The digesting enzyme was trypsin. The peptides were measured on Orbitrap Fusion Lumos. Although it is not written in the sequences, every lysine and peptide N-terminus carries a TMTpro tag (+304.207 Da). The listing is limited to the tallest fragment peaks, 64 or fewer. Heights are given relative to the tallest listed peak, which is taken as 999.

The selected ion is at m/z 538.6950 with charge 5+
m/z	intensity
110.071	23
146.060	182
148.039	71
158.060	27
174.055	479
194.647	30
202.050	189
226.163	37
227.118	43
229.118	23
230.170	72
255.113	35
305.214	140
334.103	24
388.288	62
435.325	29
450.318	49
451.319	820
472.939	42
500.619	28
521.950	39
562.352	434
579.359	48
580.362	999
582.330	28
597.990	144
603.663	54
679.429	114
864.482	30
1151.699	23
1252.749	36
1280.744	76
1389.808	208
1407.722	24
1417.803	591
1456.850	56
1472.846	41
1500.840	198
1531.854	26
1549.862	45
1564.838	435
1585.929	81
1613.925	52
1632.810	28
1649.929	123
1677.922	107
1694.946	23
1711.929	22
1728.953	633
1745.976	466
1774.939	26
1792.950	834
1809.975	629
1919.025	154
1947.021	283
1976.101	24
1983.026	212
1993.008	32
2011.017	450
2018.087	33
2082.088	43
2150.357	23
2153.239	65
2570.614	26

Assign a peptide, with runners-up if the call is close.
- RKEEEHM(+15.99)IDW(+31.99)VEK	90%

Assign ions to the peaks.
580.36 y2
1792.95 b9
451.32 y1
1728.95 b9-CH4SO
1417.80 b6
2011.02 b10
1564.84 b7
562.35 y2-H2O
1947.02 b10-CH4SO
1983.03 a10
1389.81 a6
1500.84 b7-CH4SO
305.21 whole tag
1649.93 a8
679.43 y3
1677.92 b8
1280.74 b5
1613.93 b8-CH4SO
226.16 y1 2+
1252.75 a5
1993.01 b10-H2O
1774.94 b9-H2O
334.10 int. DW(+31.99)
1151.70 b4
110.07 imm(H)
229.12 int. ID

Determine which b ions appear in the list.
b4, b5, b6, b7, b8, b9 and b10.

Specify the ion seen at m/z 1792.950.
m/z 1792.950 is identified as b9, representing the first 9 residues (RKEEEHMID), charge 1+.